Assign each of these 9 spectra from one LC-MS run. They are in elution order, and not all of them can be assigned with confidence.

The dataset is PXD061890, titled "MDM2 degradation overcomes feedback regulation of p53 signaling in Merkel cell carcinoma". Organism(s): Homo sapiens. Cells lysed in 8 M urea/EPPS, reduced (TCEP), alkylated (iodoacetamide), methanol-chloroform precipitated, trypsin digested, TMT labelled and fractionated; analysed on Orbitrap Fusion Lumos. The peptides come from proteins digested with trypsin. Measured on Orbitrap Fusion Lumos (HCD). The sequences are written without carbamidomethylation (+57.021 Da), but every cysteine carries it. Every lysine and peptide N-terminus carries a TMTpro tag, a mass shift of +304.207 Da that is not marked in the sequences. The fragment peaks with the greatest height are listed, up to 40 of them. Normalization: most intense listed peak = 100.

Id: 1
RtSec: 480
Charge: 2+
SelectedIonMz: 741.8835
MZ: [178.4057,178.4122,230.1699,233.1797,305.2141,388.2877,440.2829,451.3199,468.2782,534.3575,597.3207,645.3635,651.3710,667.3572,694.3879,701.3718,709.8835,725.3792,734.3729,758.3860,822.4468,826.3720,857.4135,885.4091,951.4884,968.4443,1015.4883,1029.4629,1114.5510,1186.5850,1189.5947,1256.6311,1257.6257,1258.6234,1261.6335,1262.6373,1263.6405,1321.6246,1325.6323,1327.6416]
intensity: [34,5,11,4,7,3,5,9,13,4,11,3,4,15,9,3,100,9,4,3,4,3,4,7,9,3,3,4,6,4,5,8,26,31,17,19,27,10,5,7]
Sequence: YACEGM(+15.99)K
Probability: 50%
Peak annotations: 305.2141: tag ion | 440.2829: a1 | 451.3199: y1 | 468.2782: b1 | 534.3575: y2-CH4SO | 709.8835: precursor-CH4SO++ | 857.4135: a5 | 885.4091: b5 | 951.4884: y6-CH4SO | 968.4443: b6-CH4SO | 1015.4883: y6

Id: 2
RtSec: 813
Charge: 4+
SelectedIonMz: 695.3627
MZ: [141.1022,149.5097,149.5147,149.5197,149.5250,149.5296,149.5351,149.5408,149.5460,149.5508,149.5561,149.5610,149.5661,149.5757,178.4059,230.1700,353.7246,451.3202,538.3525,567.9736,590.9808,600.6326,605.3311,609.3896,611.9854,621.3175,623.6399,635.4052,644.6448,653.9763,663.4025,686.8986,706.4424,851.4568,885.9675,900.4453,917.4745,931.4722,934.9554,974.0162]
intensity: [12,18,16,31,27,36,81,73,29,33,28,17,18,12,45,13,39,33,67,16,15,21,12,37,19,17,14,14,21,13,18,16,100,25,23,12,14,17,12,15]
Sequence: none found

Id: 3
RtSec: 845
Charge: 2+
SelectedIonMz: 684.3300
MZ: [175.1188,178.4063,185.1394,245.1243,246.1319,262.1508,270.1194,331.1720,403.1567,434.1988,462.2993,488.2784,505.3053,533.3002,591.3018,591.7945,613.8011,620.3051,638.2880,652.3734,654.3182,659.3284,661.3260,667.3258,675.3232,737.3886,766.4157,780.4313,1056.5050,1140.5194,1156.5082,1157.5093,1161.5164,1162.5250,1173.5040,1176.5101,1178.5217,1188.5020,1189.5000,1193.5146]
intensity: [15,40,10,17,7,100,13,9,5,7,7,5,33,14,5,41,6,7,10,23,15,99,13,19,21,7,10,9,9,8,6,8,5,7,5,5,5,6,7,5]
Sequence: not identified

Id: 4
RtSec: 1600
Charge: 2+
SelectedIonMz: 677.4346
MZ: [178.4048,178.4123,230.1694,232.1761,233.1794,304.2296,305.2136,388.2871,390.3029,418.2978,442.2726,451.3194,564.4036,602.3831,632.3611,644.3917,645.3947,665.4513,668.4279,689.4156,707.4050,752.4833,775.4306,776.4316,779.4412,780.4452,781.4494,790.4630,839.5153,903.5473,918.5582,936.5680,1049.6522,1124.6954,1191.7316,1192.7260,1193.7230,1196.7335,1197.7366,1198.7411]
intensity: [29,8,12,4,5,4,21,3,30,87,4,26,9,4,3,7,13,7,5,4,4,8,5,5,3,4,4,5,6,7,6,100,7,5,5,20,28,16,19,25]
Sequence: LPSSTLK
Probability: 95%
Elemental formula: C49[13C]14H110N10[15N]4O17 | Precursor mass error: +1.6 ppm | Species: Homo sapiens | Residues the ladder does not order: none
Peak annotations: 305.2136: tag ion | 390.3029: a1 | 418.2978: b1 | 451.3194: y1 | 564.4036: y2 | 602.3831: b3 | 665.4513: y3 | 668.4279: precursor-H2O++ | 689.4156: b4 | 752.4833: y4 | 790.4630: b5 | 839.5153: y5 | 903.5473: b6 | 918.5582: y6-H2O | 936.5680: y6

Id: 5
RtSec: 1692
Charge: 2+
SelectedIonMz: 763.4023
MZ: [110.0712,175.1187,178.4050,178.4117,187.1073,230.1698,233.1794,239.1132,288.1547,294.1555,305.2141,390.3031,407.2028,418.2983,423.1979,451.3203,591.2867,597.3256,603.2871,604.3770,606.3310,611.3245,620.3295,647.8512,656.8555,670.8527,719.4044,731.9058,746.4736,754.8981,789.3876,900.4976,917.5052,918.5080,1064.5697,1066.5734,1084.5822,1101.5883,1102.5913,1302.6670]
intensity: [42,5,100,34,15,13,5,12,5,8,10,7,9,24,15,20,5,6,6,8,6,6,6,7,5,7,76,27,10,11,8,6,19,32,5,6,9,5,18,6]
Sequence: unassigned

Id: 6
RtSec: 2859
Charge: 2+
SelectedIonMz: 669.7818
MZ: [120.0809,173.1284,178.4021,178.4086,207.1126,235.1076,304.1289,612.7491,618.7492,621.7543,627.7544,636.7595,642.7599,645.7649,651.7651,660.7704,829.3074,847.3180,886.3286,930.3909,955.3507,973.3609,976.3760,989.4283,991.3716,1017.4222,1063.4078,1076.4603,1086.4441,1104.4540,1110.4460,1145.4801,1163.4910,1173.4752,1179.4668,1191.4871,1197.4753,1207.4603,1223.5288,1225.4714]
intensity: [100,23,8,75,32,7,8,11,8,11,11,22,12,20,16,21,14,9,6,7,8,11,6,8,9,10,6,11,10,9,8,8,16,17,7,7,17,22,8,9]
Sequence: not identified

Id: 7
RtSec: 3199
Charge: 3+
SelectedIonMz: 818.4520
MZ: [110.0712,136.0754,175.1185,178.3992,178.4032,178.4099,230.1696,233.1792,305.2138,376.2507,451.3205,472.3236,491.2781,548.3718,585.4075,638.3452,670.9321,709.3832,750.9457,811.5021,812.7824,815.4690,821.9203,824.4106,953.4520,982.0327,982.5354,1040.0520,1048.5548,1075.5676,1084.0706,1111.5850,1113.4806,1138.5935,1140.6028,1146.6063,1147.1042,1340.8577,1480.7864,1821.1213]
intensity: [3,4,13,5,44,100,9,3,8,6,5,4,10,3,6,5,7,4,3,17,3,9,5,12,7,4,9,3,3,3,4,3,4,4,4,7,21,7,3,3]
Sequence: unassigned

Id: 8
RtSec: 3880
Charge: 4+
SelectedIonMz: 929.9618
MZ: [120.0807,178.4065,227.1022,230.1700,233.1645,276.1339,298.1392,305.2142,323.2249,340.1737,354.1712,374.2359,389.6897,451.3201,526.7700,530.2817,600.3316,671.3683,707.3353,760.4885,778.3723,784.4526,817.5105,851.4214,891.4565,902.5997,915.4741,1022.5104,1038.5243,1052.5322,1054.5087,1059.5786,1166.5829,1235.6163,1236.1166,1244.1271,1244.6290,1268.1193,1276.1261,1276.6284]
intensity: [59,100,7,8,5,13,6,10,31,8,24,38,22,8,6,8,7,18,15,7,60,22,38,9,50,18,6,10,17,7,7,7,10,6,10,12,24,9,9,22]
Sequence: not identified

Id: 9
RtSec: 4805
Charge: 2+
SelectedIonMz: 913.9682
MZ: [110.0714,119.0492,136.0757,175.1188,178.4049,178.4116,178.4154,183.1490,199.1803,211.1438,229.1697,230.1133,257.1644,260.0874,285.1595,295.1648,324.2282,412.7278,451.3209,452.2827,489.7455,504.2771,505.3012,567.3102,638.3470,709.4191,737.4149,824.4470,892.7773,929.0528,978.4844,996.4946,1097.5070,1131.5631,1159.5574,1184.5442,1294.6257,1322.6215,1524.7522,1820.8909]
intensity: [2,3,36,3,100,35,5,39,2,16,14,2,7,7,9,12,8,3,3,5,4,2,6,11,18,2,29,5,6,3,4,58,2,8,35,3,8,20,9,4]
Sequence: not identified